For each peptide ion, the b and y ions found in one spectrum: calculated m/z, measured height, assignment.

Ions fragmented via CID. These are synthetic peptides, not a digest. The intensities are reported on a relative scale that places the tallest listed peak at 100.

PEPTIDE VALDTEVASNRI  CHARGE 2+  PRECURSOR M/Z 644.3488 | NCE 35
	284.197;2 b3
	288.203;2 y2
	330.195;1 y6^2
	399.224;5 b4
	402.246;8 y3
	445.241;1 y8^2
	489.278;29 y4
	500.271;5 b5
	559.296;12 y10^2
	560.315;41 y5
	578.801;100 b11^2
	594.815;3 y11^2
	629.314;15 b6
	659.383;20 y6
	728.383;15 b7
	788.426;12 y7
	799.420;17 b8
	886.452;3 b9
	889.474;12 y8
	1000.495;1 b10
	1004.501;11 y9
	1117.585;6 y10

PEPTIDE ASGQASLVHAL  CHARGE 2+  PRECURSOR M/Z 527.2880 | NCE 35
	159.076;5 b2
	203.139;4 y2
	216.098;2 b3
	340.198;64 y3
	344.156;27 b4
	355.713;4 y7^2
	415.194;32 b5
	419.743;13 y8^2
	426.222;12 b9^2
	439.266;73 y4
	448.253;33 y9^2
	461.741;38 b10^2
	491.769;28 y10^2
	502.226;17 b6
	552.350;43 y5
	615.310;20 b7
	639.382;100 y6
	710.420;95 y7
	714.378;33 b8
	838.478;10 y8
	851.437;13 b9
	895.500;24 y9
	922.474;5 b10

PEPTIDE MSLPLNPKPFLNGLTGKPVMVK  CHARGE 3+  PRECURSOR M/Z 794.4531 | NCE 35
	430.257;3 y8^2
	515.310;3 y10^2
	572.331;3 y11^2
	573.343;10 y5
	656.344;3 b6
	701.438;3 y6
	702.408;1 y13^2
	705.384;1 b13^2
	750.934;11 y14^2
	753.396;3 b7
	758.459;14 y7
	761.926;1 b14^2
	812.450;1 b15^2
	814.981;4 y15^2
	859.507;23 y8
	863.508;54 y16^2
	905.008;1 b17^2
	920.529;17 y17^2
	953.535;3 b18^2
	972.591;1 y9
	977.071;9 y18^2
	978.544;1 b9
	1003.069;4 b19^2
	1025.598;100 y19^2
	1029.613;4 y10
	1068.589;6 b20^2
	1082.140;1 y20^2
	1118.123;4 b21^2
	1125.613;9 b10
	1143.655;3 y11
	1238.697;1 b11
	1500.861;3 y14
	1522.845;1 b14

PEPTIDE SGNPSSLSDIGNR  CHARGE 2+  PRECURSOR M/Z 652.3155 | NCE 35
	259.104;5 b3
	289.162;3 y2
	346.183;23 y3
	443.188;3 b5
	459.267;23 y4
	523.267;100 y10^2
	530.221;5 b6
	574.294;16 y5
	580.289;23 y11^2
	608.799;10 y12^2
	643.305;55 b7
	661.326;45 y6
	730.337;5 b8
	774.410;21 y7
	845.364;8 b9
	861.442;19 y8
	948.474;9 y9
	958.448;12 b10
	1015.469;2 b11
	1045.527;50 y10
	1129.512;1 b12

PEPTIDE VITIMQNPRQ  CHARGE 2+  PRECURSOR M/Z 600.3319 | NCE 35
	213.160;10 b2
	303.178;3 y2
	314.207;12 b3
	387.190;7 y6^2
	400.230;55 y3
	427.292;21 b4
	443.732;4 y7^2
	494.256;51 y8^2
	514.273;58 y4
	527.297;100 b9^2
	550.798;7 y9^2
	558.332;19 b5
	642.332;38 y5
	686.391;22 b6
	773.372;47 y6
	800.433;27 b7
	886.456;16 y7
	897.486;3 b8
	987.504;42 y8
	1053.587;56 b9

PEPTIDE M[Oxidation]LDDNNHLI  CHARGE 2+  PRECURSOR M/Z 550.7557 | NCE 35
	245.186;5 y2
	261.127;25 b2
	376.154;14 b3
	382.245;6 y3
	420.696;6 y7^2
	428.666;43 b7^2
	477.238;6 y8^2
	485.208;60 b8^2
	491.181;11 b4
	496.288;13 y4
	605.224;3 b5
	610.331;14 y5
	719.266;3 b6
	725.358;27 y6
	840.385;100 y7
	856.325;16 b7
	953.469;8 y8
	969.409;3 b8

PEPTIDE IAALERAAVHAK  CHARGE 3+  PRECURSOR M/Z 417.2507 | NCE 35
	185.128;8 b2
	256.166;1 b3
	441.251;2 y8^2
	498.292;5 b5
	533.312;100 y10^2
	568.830;24 y11^2